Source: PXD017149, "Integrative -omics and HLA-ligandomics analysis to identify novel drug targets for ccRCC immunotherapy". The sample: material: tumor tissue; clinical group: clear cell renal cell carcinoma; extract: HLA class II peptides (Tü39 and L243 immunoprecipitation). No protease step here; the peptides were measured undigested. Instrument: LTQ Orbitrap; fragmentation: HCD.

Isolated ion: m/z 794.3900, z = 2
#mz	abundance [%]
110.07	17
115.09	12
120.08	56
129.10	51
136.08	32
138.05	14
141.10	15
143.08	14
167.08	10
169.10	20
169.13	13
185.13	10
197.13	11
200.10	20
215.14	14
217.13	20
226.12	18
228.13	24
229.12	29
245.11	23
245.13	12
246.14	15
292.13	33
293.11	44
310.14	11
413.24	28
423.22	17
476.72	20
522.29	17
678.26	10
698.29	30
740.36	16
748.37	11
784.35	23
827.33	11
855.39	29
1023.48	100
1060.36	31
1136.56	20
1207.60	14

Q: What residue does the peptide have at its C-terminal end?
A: Residue: tyrosine (Y).

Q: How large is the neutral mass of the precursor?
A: 1586.765 Da = 2 × (m/z − 1.00728).

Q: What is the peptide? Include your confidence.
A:
1. APPEVVM(+15.99)DPALAAQY (99%)

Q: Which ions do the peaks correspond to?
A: imm(Y) at 136.08; a2 at 141.10; b2 at 169.10; y2-H2O at 292.13; y2-NH3 at 293.11; y2 at 310.14; internal PPEV at 423.22; internal PPEVV at 522.29; b7 at 740.36; b8 at 855.39; b10 at 1023.48; b11 at 1136.56; b12 at 1207.60